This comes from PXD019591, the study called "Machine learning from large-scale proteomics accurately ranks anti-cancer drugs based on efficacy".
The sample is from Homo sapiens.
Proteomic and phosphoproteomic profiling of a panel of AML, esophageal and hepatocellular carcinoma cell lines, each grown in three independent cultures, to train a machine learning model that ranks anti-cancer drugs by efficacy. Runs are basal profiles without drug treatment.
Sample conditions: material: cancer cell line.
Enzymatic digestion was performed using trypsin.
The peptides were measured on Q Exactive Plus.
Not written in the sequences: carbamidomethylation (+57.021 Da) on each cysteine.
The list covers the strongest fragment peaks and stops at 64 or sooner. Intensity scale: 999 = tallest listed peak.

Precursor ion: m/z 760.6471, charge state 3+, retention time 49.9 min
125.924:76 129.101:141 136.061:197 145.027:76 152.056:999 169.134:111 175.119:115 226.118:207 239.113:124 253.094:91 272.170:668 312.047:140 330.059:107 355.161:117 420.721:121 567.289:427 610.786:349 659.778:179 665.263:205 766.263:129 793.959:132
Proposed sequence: MEDEGGFPVPQENGQPES(+79.97)PR
Probability: 90%
Matched intensity: 51%
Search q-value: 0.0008
Protein: Protein FAM83H (FAM83H, Q6ZRV2)
Location: 981-1000
Peak annotations: {"y1": 175.119, "y2": 272.170, "y5": 665.263, "y11++": 659.778, "b7": 766.263, "y5-H3PO4": 567.289, "y11-H3PO4++": 610.786, "int PQ": 226.118, "int PQE": 355.161}